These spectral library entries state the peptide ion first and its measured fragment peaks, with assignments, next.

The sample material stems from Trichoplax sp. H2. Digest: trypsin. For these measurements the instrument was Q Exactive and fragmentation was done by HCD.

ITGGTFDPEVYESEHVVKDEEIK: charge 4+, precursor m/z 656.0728
Peak: 183.149 / 10, Peak: 185.128 / 6, Peak: 187.108 / 10, Peak: 187.144 / 48 a2, Peak: 198.088 / 5 int TGG-H2O, Peak: 199.107 / 18, Peak: 201.123 / 67, Peak: 207.112 / 8, Peak: 213.086 / 5, Peak: 215.139 / 35 b2,
Peak: 216.098 / 18 int TGG, Peak: 217.081 / 4, Peak: 221.128 / 8, Peak: 227.103 / 40, Peak: 229.117 / 6, Peak: 235.108 / 17, Peak: 235.143 / 10, Peak: 235.921 / 5, Peak: 242.149 / 4, Peak: 248.076 / 4,
Peak: 249.123 / 8, Peak: 260.196 / 45 y2, Peak: 261.971 / 17, Peak: 277.119 / 9, Peak: 284.160 / 8, Peak: 288.132 / 6, Peak: 293.111 / 6, Peak: 299.135 / 9, Peak: 300.134 / 5, Peak: 301.189 / 4,
Peak: 302.170 / 8, Peak: 317.157 / 6 y5(2+), Peak: 326.170 / 21 int PEV, Peak: 331.231 / 5, Peak: 334.176 / 4, Peak: 342.129 / 5 int DPE, Peak: 345.156 / 5, Peak: 346.139 / 7, Peak: 355.195 / 7, Peak: 406.156 / 4,
Peak: 412.220 / 6 b5-H2O, Peak: 415.165 / 5, Peak: 430.232 / 5 b5, Peak: 460.181 / 28, Peak: 478.194 / 7, Peak: 494.295 / 17, Peak: 518.281 / 25 y4, Peak: 531.304 / 4, Peak: 536.256 / 6, Peak: 544.286 / 9,
Peak: 548.800 / 17 y9(2+), Peak: 561.225 / 9, Peak: 577.297 / 6 b6, Peak: 579.240 / 7, Peak: 593.361 / 6, Peak: 611.820 / 5, Peak: 625.297 / 6, Peak: 633.308 / 10 y5, Peak: 634.299 / 5, Peak: 638.299 / 5,
Peak: 643.985 / 16 y16(3+), Peak: 644.316 / 28 y16(3+) M+1, Peak: 647.344 / 10, Peak: 661.340 / 5, Peak: 666.639 / 8, Peak: 674.314 / 9 b7-H2O, Peak: 692.322 / 20 b7, Peak: 721.361 / 6 y12(2+), Peak: 722.359 / 7, Peak: 761.400 / 10 y6,
Peak: 795.384 / 6, Peak: 802.891 / 67 y13(2+), Peak: 807.456 / 19, Peak: 808.462 / 27, Peak: 835.907 / 7, Peak: 836.378 / 5, Peak: 844.385 / 6, Peak: 852.426 / 36 y14(2+), Peak: 852.925 / 44 y14(2+) M+1, Peak: 860.473 / 26 y7,
Peak: 867.539 / 5, Peak: 892.414 / 17, Peak: 894.881 / 6, Peak: 908.472 / 8, Peak: 916.947 / 10 y15(2+), Peak: 918.414 / 9 b9, Peak: 938.494 / 9, Peak: 939.497 / 34, Peak: 959.546 / 16 y8, Peak: 965.472 / 65 y16(2+),
Peak: 999.455 / 7, Peak: 999.948 / 17, Peak: 1010.539 / 30, Peak: 1022.987 / 24 y17(2+), Peak: 1037.512 / 6, Peak: 1096.519 / 8 y18(2+), Peak: 1110.588 / 22, Peak: 1111.587 / 100, Peak: 2391.216 / 6
Match probability: 99%

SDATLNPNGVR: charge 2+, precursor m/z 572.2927
Peak: 84.045 / 4, Peak: 84.081 / 41, Peak: 86.097 / 67 immonium L/I, Peak: 87.056 / 4 immonium N, Peak: 88.019 / 2, Peak: 96.758 / 12, Peak: 101.071 / 11, Peak: 110.071 / 17, Peak: 120.081 / 10, Peak: 127.086 / 15,
Peak: 129.102 / 54, Peak: 130.086 / 13, Peak: 136.076 / 16, Peak: 141.102 / 22, Peak: 143.118 / 4, Peak: 147.113 / 36, Peak: 149.513 / 2, Peak: 155.082 / 2, Peak: 155.118 / 3, Peak: 157.060 / 10,
Peak: 169.097 / 14, Peak: 173.092 / 5, Peak: 175.071 / 5 a2, Peak: 175.119 / 22 y1, Peak: 186.123 / 100, Peak: 187.144 / 46, Peak: 197.128 / 4, Peak: 201.122 / 3, Peak: 203.065 / 35 b2, Peak: 203.121 / 4,
Peak: 206.712 / 3, Peak: 214.118 / 12, Peak: 215.139 / 25, Peak: 215.423 / 3, Peak: 217.134 / 12, Peak: 228.135 / 5, Peak: 234.144 / 19, Peak: 235.091 / 4, Peak: 243.133 / 9, Peak: 245.129 / 5,
Peak: 246.181 / 17, Peak: 259.093 / 3, Peak: 260.196 / 3, Peak: 261.970 / 4, Peak: 270.109 / 4, Peak: 271.656 / 3 y5(2+), Peak: 274.103 / 17 b3, Peak: 329.144 / 4, Peak: 339.129 / 4, Peak: 342.165 / 3,
Peak: 349.163 / 5, Peak: 357.141 / 22 b4-H2O, Peak: 375.150 / 10 b4, Peak: 377.157 / 19, Peak: 385.214 / 3 y7(2+), Peak: 442.230 / 3, Peak: 448.230 / 3, Peak: 464.697 / 5, Peak: 465.198 / 11, Peak: 470.224 / 3 b5-H2O,
Peak: 475.256 / 3, Peak: 476.224 / 6, Peak: 524.210 / 5, Peak: 531.427 / 3, Peak: 542.225 / 5, Peak: 542.304 / 66 y5, Peak: 543.300 / 4, Peak: 578.307 / 4, Peak: 600.337 / 3, Peak: 642.852 / 3,
Peak: 656.345 / 59 y6, Peak: 667.327 / 14, Peak: 685.277 / 5, Peak: 695.269 / 3, Peak: 696.248 / 5, Peak: 716.394 / 4, Peak: 750.886 / 6, Peak: 769.433 / 25 y7, Peak: 832.329 / 4, Peak: 850.421 / 3,
Peak: 870.474 / 13 y8, Peak: 902.450 / 11, Peak: 928.379 / 3, Peak: 929.387 / 25
Match probability: 99%